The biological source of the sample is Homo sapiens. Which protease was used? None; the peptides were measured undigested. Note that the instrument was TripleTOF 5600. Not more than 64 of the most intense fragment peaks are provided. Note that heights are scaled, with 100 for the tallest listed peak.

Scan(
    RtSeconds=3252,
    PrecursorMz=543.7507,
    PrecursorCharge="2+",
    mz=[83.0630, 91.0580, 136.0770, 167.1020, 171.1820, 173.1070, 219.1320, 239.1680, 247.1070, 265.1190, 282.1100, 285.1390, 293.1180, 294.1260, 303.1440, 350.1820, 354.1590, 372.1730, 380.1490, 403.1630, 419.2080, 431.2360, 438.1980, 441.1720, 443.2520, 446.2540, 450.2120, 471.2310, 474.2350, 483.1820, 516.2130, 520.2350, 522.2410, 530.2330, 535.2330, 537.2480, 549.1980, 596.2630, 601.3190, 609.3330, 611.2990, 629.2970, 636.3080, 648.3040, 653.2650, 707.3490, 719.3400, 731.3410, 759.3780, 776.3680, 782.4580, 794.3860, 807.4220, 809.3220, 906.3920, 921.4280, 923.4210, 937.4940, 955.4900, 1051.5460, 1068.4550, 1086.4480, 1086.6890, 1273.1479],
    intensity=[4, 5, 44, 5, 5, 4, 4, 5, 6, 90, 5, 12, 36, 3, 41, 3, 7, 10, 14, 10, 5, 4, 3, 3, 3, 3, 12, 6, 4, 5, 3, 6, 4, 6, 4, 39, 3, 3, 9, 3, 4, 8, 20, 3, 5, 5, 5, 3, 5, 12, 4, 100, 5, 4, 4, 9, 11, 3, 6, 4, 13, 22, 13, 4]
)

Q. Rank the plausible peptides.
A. YESAVSFHF (prob. 0.99)

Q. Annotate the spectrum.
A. 136.0770 [immonium Y] | 265.1190 [a2] | 285.1390 [y2-18] | 293.1180 [b2] | 294.1260 [b2 iso1] | 303.1440 [y2] | 354.1590 [int(SFH-18)] | 372.1730 [int(SFH)] | 380.1490 [b3] | 450.2120 [y3] | 471.2310 [int(VSFH)] | 535.2330 [prec-17^2+] | 537.2480 [y4] | 636.3080 [y5] | 707.3490 [y6] | 776.3680 [y7-18] | 794.3860 [y7] | 921.4280 [b8] | 923.4210 [y8]